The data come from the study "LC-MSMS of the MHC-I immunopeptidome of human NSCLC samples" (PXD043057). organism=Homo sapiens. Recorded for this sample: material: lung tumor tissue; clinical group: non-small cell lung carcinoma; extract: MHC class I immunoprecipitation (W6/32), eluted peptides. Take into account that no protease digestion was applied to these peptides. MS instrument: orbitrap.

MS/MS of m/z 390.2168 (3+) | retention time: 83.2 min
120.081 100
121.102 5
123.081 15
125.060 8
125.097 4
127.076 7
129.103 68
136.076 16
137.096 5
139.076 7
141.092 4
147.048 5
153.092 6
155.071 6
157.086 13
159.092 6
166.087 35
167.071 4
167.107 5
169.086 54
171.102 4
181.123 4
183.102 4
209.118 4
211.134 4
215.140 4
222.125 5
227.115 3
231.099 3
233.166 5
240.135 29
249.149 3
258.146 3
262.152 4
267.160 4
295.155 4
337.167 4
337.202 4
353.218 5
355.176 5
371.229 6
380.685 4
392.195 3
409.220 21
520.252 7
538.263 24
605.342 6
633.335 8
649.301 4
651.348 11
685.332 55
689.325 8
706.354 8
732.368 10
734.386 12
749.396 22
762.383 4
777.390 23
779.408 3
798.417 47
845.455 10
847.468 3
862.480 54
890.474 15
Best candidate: IEKIFESRF, probability 0.90
Bonds covered: 5 of 8; Measured neutral mass: 1167.629 Da
Peak assignments:
120.08 immonium F
166.09 y1+
215.14 a2+
353.22 b3-H2O+
371.23 b3+
392.20 y3-NH3+
409.22 y3+
520.25 y4-H2O+
538.26 y4+
685.33 y5+
798.42 y6+